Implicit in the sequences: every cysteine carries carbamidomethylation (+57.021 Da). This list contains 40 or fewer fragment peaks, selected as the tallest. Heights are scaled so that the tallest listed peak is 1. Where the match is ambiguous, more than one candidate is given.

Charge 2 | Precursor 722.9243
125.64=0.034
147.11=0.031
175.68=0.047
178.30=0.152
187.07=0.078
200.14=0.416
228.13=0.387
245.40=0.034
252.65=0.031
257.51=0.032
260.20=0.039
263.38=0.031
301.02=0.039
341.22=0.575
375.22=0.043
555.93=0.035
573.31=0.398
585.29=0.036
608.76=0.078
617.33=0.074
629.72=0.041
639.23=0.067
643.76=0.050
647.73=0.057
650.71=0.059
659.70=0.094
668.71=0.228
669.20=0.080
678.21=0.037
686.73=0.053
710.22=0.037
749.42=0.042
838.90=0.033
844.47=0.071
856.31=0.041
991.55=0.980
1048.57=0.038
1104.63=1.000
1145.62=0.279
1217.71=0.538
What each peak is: 147.11 is y1; 200.14 is a2; 228.13 is b2; 260.20 is y2; 341.22 is b3; 375.22 is y3; 844.47 is y7; 991.55 is y8; 1104.63 is y9; 1217.71 is y10
Peptide: NLLIFENLIDLK
Probability: 0.99
Precursor mass error: +0.2 ppm | Intensity explained: 64% | Backbone bonds with an ion: 7 of 11 | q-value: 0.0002 | Protein match: DNA-dependent protein kinase catalytic subunit (PRKDC, P78527) | Location: 1974-1985 | Neutral mass: 1443.834 Da | Order not shown by the fragments: N1-L2, E6-I9

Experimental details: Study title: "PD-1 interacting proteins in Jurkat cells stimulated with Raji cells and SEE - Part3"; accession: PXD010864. Taxon: Homo sapiens. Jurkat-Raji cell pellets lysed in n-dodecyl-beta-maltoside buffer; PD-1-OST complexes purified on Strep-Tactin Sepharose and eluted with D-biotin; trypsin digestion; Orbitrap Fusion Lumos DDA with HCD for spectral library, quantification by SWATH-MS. Recorded for this sample: strain: Jurkat T cells with Raji B cells; material: cell lysate; extract: Strep-Tactin affinity purification of PD-1 complexes. Digestion: trypsin. Instrument | Orbitrap Fusion Lumos. The software merged each recognised isotope cluster into one peak at charge 1.